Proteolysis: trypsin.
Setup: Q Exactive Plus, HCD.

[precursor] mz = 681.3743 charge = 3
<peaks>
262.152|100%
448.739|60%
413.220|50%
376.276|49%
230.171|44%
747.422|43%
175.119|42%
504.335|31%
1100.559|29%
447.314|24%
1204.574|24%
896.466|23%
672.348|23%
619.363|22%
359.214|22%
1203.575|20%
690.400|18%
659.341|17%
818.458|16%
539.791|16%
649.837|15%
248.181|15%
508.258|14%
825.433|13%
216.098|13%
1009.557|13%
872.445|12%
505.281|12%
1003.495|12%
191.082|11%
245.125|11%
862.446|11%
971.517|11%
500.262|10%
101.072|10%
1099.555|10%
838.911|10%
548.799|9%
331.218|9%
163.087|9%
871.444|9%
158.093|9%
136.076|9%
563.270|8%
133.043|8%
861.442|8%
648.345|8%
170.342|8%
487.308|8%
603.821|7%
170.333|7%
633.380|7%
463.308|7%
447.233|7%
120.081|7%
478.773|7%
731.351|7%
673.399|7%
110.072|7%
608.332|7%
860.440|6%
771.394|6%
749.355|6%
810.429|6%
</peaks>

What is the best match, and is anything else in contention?
[TMT6plex]-HTELDALSQAGADQK[TMT6plex] (fairly confident)

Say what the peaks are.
{"448.739": "b6^2", "413.220": "b5^2", "376.276": "y1", "230.171": "tag ion", "747.422": "y5", "504.335": "y2", "896.466": "b6", "619.363": "y3", "690.400": "y4", "818.458": "y6", "539.791": "b8-H2O^2", "825.433": "b5", "1009.557": "b7", "505.281": "b7^2", "101.072": "immonium Q", "548.799": "b8^2", "648.345": "b10^2", "487.308": "y2-NH3", "603.821": "b9-H2O^2", "110.072": "immonium H"}

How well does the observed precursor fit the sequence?
Computed m/z 681.3688, giving +8.1 ppm error.

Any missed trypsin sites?
Zero missed sites.

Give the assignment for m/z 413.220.
The ion b5^2 gives the peak at m/z 413.220; it corresponds to the first 5 residues (HTELD), charge 2+.

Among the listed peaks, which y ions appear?
y1, y2, y3, y4, y5 and y6.